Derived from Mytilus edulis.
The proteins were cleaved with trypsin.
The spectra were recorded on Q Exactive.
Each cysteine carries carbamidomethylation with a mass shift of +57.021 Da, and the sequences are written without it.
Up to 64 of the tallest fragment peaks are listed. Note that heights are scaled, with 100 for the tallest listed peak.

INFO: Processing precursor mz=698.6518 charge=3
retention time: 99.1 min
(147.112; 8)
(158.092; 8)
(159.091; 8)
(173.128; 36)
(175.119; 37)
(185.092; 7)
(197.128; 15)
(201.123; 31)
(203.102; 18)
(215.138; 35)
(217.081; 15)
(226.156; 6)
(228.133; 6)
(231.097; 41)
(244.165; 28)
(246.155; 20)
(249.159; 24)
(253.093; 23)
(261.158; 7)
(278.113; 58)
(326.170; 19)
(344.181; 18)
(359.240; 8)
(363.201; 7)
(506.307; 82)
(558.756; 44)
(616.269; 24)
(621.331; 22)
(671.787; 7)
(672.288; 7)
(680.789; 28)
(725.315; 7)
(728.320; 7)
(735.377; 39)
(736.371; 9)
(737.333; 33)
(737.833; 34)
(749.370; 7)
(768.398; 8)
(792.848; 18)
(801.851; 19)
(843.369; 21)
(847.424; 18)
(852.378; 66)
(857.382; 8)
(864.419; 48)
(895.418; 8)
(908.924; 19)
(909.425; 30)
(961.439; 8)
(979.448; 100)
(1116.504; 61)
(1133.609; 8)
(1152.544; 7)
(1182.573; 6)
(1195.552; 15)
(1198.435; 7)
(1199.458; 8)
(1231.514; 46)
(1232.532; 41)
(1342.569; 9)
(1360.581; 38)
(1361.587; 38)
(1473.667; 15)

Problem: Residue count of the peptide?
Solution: The peptide has 18 residues.

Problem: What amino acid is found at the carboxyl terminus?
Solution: Arginine, symbol R.

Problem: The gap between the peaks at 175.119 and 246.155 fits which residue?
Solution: Measured gap 71.036 versus residue mass 71.037: a match to alanine (A).

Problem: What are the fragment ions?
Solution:
175.119  y1
246.155  y2
359.240  y3
506.307  y4
621.331  y5
735.377  y6
864.419  y7
979.448  y8
1116.504  y9
558.756  y9^2+
616.269  y10^2+
1360.581  y11
680.789  y11^2+
1473.667  y12
737.333  y12^2+
801.851  y13^2+
852.378  y14^2+
908.924  y15^2+
278.113  b3
158.092  y1-17
961.439  y8-18
1342.569  y11-18
671.787  y11-18^2+
728.320  y12-18^2+
792.848  y13-18^2+
843.369  y14-18^2+
197.128  LT-18 internal
203.102  TE-28 internal
215.138  LT internal
231.097  TE internal
253.093  DH internal
261.158  FI internal
326.170  LTE-18 internal
344.181  LTE internal
672.288  y11-18^2+ isotope
737.833  y12^2+ isotope
909.425  y15^2+ isotope
1361.587  y11 isotope

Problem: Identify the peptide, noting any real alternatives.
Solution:
- GGYLTEIEDHDENDFIAR, probability 99%

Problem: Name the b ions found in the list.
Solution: b3.